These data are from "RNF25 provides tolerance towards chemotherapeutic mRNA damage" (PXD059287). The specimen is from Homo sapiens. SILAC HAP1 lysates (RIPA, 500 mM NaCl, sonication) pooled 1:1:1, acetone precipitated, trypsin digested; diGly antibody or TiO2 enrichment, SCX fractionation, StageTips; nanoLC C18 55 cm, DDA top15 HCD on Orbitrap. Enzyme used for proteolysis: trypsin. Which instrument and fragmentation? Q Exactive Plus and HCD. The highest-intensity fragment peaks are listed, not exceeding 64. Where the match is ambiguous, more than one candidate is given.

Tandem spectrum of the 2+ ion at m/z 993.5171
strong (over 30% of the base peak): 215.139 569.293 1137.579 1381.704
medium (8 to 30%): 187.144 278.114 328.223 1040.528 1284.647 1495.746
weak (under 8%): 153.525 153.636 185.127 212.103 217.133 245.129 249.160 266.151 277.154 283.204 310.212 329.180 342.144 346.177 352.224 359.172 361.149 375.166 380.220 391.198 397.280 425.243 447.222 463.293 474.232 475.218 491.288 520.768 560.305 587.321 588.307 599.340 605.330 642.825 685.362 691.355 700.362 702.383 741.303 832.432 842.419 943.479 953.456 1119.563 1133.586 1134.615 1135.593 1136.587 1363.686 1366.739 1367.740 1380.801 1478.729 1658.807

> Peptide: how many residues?
Number of residues: 17.

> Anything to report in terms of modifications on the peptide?
Yes, record a heavy SILAC label on R17.

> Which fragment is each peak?
y10 at 1137.579; y12 at 1381.704; y10^2 at 569.293; b2 at 215.139; b3 at 328.223; a2 at 187.144; y13 at 1495.746; y9 at 1040.528; y11 at 1284.647; internal YN at 278.114; internal LYN at 391.198; internal PF-CO at 217.133; b5-NH3 at 588.307; y14 at 1658.807; internal LY-CO at 249.160; y10-H2O at 1119.563; y1 at 185.127; internal NPF at 359.172; y3 at 397.280; internal LY at 277.154; internal PF at 245.129; y5 at 599.340; b4 at 491.288; b5 at 605.330; internal NP at 212.103; y13-NH3 at 1478.729; y12-H2O at 1363.686; b7-NH3 at 832.432; y9^2 at 520.768; b5-H2O at 587.321; a4 at 463.293; b3-H2O at 310.212; y8 at 943.479; b6-NH3 at 685.362; b6 at 702.383; y7 at 842.419; y12^2 at 691.355; y11^2 at 642.825; internal YNP at 375.166

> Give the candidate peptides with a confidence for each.
TLLYNPFPPTNESDVIR[+10.0083] (99%)

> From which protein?
U3 small nucleolar RNA-associated protein 4 homolog (UTP4, Q969X6), residues 618 to 634.